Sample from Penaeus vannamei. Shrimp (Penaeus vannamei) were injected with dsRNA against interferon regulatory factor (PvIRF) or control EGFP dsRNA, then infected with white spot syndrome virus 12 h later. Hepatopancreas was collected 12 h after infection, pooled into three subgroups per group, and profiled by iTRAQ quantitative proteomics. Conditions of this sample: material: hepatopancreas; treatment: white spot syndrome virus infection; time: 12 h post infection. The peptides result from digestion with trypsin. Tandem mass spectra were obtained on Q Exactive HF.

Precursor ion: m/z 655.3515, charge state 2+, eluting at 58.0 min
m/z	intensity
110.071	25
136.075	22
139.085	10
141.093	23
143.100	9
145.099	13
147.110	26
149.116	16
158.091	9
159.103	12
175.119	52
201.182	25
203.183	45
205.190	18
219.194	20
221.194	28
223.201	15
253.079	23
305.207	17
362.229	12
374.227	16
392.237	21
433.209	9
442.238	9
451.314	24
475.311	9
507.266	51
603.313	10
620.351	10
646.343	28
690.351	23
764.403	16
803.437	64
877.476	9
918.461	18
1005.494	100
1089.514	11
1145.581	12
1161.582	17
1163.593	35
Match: (itraq8)-SDLSGISGNR 99%
Elemental formula: C46[13C]7H92N17[15N]O20; Calculated mass: 1308.6940 Da; Error: -4.3 ppm; Matched intensity: 37%; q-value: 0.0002; Measured neutral mass: 1308.688 Da; Order not shown by the fragments: S7-N9
Interpreted peaks: 158.09 y1-NH3 | 175.12 y1 | 305.21 cleaved tag | 392.24 b1 | 433.21 y4 | 507.27 b2 | 603.31 y6 | 620.35 b3 | 646.34 p-H2O 2+ | 690.35 y7 | 764.40 b5 | 803.44 y8 | 877.48 b6 | 918.46 y9